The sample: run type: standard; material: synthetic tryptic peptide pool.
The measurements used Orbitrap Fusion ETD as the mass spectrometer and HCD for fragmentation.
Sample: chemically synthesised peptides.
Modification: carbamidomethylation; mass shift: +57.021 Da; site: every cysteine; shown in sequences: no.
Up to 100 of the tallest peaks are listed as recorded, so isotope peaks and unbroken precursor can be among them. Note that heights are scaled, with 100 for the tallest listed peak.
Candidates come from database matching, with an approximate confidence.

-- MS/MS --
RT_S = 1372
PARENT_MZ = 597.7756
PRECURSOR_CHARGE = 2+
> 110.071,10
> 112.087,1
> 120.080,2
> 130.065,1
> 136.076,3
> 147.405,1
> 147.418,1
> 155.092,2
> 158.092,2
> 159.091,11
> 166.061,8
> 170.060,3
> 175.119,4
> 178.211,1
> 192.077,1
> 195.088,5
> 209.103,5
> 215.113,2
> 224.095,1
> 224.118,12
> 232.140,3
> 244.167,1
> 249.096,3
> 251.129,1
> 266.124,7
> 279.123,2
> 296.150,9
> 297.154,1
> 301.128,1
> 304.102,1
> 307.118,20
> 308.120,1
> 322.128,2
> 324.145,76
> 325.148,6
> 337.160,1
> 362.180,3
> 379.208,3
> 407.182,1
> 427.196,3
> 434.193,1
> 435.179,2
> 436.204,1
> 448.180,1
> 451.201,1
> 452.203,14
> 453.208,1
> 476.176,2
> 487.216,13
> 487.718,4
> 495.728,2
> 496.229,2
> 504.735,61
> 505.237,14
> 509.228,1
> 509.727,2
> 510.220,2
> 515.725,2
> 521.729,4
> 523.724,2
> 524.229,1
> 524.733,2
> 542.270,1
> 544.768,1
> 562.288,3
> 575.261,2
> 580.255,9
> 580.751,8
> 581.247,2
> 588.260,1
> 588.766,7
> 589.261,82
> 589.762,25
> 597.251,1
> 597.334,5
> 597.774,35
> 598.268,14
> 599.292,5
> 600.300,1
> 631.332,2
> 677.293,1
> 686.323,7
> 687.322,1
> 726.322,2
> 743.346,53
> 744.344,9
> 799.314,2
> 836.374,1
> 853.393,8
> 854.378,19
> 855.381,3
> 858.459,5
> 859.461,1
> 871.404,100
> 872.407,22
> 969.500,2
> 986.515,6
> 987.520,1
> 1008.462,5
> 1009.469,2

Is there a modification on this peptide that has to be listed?
No reportable modification.

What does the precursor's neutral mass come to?
Applying (m/z − 1.00728) × 2 yields 1193.537 Da.

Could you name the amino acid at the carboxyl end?
That is arginine (R).

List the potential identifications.
WHQGSGYFGR
Reliability: almost certain

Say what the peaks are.
- 175.119: y1
- 232.140: y2
- 379.208: y3
- 542.270: y4
- 686.323: y6
- 743.346: y7
- 871.404: y8
- 436.204: y8++
- 1008.462: y9
- 504.735: y9++
- 324.145: b2
- 452.203: b3
- 509.228: b4
- 158.092: y1-NH3
- 215.113: y2-NH3
- 362.180: y3-NH3
- 726.322: y7-NH3
- 853.393: y8-H2O
- 854.378: y8-NH3
- 427.196: y8-H2O++
- 495.728: y9-H2O++
- 434.193: b3-H2O
- 435.179: b3-NH3
- 799.314: b7-NH3
- 296.150: a2
- 588.766: prec-H2O++
- 589.261: prec-NH3++
- 597.774: prec++
- 266.124: internal-HQ
- 308.120: internal-SGY
- 110.071: immonium H
- 112.087: immonium R-NH3
- 120.080: immonium F
- 136.076: immonium Y
- 159.091: immonium W
- 297.154: a2 iso1
- 325.148: b2 iso1
- 453.208: b3 iso1
- 496.229: y9-H2O++ iso1
- 505.237: y9++ iso1
- 589.762: prec-NH3++ iso1
- 598.268: prec++ iso1
- 687.322: y6 iso1
- 744.344: y7 iso1
- 855.381: y8-NH3 iso1
- 872.407: y8 iso1
- 1009.469: y9 iso1

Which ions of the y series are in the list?
y1, y2, y3, y4, y6, y7, y8 and y9.